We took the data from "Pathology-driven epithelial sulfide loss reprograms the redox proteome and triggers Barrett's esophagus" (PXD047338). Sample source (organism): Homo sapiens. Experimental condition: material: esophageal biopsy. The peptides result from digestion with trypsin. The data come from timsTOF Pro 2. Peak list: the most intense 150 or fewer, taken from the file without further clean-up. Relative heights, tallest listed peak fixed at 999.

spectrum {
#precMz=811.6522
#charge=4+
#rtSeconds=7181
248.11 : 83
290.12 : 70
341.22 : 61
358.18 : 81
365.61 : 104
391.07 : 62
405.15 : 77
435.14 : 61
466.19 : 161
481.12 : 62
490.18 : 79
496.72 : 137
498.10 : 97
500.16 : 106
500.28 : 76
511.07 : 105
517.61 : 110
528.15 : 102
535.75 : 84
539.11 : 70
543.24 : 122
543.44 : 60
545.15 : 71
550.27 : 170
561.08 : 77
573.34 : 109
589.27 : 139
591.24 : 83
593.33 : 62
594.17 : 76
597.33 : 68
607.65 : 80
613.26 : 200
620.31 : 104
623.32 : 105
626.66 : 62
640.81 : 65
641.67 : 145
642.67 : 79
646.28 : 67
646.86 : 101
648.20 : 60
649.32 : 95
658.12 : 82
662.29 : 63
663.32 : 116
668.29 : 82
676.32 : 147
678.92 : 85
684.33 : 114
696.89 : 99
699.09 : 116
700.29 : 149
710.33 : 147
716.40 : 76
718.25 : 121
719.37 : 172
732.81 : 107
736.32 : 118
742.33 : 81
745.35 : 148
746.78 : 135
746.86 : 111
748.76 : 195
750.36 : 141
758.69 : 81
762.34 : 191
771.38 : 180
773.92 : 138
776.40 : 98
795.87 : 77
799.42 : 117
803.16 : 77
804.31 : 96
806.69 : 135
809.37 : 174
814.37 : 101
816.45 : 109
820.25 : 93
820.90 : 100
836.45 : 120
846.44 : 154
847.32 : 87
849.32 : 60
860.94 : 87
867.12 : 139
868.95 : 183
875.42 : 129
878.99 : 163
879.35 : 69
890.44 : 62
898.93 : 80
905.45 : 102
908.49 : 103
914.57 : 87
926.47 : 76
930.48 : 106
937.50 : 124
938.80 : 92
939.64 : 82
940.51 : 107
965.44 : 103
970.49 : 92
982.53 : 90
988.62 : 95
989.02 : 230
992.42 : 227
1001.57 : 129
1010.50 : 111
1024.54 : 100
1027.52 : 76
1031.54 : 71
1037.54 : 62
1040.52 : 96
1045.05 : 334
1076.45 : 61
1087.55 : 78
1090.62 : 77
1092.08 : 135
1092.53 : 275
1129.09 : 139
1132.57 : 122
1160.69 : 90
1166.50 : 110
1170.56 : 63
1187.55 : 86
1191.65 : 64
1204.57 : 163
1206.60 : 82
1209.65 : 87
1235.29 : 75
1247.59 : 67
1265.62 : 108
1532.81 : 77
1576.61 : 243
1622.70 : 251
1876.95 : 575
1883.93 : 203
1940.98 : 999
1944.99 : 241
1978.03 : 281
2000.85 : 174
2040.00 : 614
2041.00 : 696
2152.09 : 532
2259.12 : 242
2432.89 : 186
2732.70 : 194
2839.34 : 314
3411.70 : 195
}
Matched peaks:
ion	m/z
y4	573.34
y9	1191.65
y14++	860.94
y15 +M[+31.9898]	1883.93
y16 +G	1940.98
y17 +V	2040.00
b9	992.42
b11 +VI	1204.57
b11-NH3	1187.55
y17 M+1	2041.00
Proposed sequence: SELSGNFEQVIVGM[+31.9898]MTPTVLYDVQELRR (35%)